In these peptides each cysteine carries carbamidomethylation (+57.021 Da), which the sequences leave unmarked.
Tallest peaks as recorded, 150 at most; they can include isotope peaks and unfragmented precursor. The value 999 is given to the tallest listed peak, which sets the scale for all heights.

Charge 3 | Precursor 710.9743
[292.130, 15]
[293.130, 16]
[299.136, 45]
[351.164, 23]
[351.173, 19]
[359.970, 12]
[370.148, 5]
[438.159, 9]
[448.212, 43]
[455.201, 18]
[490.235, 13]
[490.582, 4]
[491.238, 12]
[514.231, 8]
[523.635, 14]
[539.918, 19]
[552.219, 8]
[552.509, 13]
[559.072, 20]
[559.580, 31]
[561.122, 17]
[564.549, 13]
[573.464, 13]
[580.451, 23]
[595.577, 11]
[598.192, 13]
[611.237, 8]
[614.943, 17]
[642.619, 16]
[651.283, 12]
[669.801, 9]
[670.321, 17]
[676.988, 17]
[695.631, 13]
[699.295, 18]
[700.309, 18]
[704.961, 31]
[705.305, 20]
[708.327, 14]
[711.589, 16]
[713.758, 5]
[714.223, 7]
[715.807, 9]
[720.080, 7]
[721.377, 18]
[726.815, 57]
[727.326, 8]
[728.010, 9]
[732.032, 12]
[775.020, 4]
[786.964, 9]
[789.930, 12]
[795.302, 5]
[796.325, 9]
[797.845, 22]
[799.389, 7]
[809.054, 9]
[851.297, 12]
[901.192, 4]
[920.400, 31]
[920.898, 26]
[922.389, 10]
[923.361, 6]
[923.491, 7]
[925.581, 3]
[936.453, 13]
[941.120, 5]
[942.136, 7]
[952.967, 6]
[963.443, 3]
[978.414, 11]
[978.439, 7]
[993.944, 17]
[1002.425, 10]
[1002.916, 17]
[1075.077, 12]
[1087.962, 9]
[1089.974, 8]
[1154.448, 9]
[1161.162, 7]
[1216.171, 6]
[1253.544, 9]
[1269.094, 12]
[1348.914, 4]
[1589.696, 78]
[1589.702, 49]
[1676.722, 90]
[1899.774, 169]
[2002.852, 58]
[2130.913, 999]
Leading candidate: GAYYSHDQTEPYRDTDGR
ID confidence: 90%
Theoretical neutral mass: 2129.9039 Da
Precursor mass error: -1.3 ppm
Explained intensity: 64%
Bonds covered: 8 of 17
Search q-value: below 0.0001
Organism: Caulobacter vibrioides
Observed mass: 2129.901 Da
Order taken from the database: G1-A2, D7-E10, P11-D14, T15-D16, G17-R18
Annotated peaks:
292.130  b3
351.173  y6-H2O++
448.212  y4
455.201  b4
490.235  y8++
704.961  precursor-H2O+++
705.305  precursor-NH3+++
726.815  y12++
920.400  y15++
920.898  y15++ iso1
1589.696  y13
1676.722  y14
1899.774  b16
2002.852  y16
2130.913  precursor

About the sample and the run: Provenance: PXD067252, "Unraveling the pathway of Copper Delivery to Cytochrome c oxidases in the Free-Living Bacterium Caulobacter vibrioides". Organism of origin: Caulobacter vibrioides NA1000. The sample: strain: NA1000; material: whole cells. Digestion protease: trypsin. These spectra were measured on timsTOF Pro.